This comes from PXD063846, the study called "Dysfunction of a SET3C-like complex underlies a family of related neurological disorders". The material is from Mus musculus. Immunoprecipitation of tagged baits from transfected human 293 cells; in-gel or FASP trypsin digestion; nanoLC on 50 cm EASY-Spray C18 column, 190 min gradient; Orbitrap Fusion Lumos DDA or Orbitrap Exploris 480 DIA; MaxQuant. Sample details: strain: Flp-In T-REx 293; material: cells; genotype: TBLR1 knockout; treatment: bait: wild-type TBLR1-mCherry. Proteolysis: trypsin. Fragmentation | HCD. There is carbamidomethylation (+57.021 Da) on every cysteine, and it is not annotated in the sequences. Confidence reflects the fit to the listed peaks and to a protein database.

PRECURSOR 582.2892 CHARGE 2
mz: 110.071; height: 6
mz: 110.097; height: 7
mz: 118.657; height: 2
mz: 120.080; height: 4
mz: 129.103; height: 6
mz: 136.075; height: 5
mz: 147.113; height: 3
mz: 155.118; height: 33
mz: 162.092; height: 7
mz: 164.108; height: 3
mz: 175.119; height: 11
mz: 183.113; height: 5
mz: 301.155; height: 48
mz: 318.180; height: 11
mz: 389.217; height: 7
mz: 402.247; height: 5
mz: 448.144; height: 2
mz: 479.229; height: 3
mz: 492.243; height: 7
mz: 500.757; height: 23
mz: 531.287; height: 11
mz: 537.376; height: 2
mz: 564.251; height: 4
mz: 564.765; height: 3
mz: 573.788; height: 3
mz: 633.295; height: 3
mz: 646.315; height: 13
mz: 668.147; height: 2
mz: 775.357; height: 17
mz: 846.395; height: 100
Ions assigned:
175.119 y1 +R
402.247 y3 +VQ
531.287 y4 +E
646.315 y5 +D
775.357 y6 +E
846.395 y7 +A
318.180 b2 +(+26)-YK
389.217 b3 +A
633.295 b5 +ED
479.229 y8-NH3++
301.155 b2-NH3
162.092 a1
136.075 imm(Y)
Ranking: {"(+26)-YKAEDEVQR": 0.65}
Neutral mass: 1162.564 Da